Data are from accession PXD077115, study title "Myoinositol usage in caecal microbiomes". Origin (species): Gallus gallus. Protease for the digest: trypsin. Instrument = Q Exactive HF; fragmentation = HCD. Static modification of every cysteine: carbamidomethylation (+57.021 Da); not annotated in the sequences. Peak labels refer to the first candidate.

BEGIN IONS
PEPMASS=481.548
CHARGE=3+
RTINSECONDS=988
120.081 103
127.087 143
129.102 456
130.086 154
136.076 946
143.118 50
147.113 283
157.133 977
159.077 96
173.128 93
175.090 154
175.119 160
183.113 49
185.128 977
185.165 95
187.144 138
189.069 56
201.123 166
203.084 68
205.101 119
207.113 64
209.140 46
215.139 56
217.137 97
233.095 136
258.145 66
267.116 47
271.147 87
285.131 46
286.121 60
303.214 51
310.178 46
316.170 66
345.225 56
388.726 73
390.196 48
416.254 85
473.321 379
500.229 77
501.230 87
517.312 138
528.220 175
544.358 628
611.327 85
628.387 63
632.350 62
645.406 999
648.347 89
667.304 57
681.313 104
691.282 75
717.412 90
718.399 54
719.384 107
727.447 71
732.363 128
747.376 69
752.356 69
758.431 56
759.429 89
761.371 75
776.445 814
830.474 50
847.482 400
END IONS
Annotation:
imm. F 120.08
y1-H2O+ 129.10
y1-NH3+ 130.09
imm. Y 136.08
y1+ 147.11
y2-H2O+ 258.15
b2+ 285.13
y3+ 390.20
y4-NH3+ 501.23
b5+ 528.22
y5+ 681.31
b6+ 691.28
y6+ 752.36
Interpretation: HFDGAYAYQNEK
Estimated probability: 99%
Also possible: none
Modified residues: none; Explained intensity: 23%; Residues the ladder does not order: H1-F2, D3-A5, Y8-Q9, N10-E11